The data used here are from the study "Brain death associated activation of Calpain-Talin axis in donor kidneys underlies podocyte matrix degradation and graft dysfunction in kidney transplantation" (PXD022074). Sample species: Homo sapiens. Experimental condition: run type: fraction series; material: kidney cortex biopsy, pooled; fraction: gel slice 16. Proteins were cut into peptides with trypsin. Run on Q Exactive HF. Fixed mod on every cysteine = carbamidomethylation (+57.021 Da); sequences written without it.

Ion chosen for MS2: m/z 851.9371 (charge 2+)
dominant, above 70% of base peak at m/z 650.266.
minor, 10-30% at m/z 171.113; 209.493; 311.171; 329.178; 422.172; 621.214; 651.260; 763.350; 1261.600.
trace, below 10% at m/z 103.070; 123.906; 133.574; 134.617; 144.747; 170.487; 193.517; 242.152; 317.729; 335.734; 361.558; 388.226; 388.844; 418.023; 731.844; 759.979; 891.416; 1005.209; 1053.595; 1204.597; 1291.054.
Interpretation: VAASIGNAQKLPMCDK (99%)
PTMs: only the fixed ones; Elemental formula: C71H123N21O23S2; Matched intensity: 57%; Measured neutral mass: 1701.860 Da; Order not fixed by the main ion series: V1-A2, N7-K10, P12-M13, C14-K16
Explained peaks:
mz,ion
650.266,y5
1261.600,y11
763.350,y6
171.113,b2
311.171,b4-H2O
422.172,y3
329.178,b4
242.152,b3
1053.595,b11
1204.597,y10